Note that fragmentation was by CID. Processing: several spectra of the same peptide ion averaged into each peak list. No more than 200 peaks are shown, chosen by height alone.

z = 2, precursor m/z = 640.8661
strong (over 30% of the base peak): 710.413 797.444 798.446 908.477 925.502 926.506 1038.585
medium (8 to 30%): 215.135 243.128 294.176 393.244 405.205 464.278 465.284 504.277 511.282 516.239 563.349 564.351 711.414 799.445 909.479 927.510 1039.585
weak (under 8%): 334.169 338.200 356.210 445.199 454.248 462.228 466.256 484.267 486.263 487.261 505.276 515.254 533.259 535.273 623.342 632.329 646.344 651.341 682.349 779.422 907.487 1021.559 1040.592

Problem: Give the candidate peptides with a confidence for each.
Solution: ELLQSFVAVFK - high

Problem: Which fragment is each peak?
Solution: 294.176 = y2, 393.244 = y3, 464.278 = y4, 563.349 = y5, 710.413 = y6, 797.444 = y7, 925.502 = y8, 1038.585 = y9, 243.128 = b2, 356.210 = b3, 484.267 = b4, 779.422 = y7-H2O, 907.487 = y8-H2O, 908.477 = y8-NH3, 454.248 = y8-H2O^2, 1021.559 = y9-NH3, 511.282 = y9-NH3^2, 338.200 = b3-H2O, 466.256 = b4-H2O, 215.135 = a2, 632.329 = precursor-NH3^2, 334.169 = int(SFV), 405.205 = int(SFVA), 462.228 = int(QSFV), 465.284 = y4+i, 564.351 = y5+i, 711.414 = y6+i, 798.446 = y7+i, 799.445 = y7+2i, 909.479 = y8-NH3+i, 926.506 = y8+i, 927.510 = y8+2i, 1039.585 = y9+i, 1040.592 = y9+2i